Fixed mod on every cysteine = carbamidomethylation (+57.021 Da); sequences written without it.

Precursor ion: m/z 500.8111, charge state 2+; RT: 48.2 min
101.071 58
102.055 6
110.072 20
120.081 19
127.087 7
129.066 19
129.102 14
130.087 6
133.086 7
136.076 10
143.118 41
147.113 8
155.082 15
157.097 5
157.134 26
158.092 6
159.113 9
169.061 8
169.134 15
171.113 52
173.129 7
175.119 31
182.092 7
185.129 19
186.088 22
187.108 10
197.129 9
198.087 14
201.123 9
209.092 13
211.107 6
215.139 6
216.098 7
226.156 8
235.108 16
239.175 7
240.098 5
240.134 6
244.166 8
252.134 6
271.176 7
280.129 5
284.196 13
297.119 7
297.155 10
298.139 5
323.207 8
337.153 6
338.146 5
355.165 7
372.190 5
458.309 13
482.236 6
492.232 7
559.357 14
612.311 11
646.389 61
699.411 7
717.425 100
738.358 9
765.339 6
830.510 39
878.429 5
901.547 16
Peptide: VAIASTGIIR 99%
Mods: none
Formula: C44H81N13O13
Calculated monoisotopic mass: 999.6077 Da
Mass error: -0.0 ppm
Share of listed intensity explained: 47%
Bonds covered: 7 of 9
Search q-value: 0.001
Observed mass: 999.608 Da
Order not shown by the fragments: G7-I9
Identified fragments: 143.118 (a2), 157.134 (int(AI-CO)), 158.092 (y1-NH3), 171.113 (b2), 175.119 (y1), 185.129 (int(AI)), 271.176 (y2-NH3), 284.196 (b3), 458.309 (y4), 559.357 (y5), 646.389 (y6), 699.411 (y7-H2O), 717.425 (y7), 830.510 (y8), 901.547 (y9)

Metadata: Proteolytic enzyme: trypsin. Acquisition details: instrument Q Exactive HF, fragmentation HCD.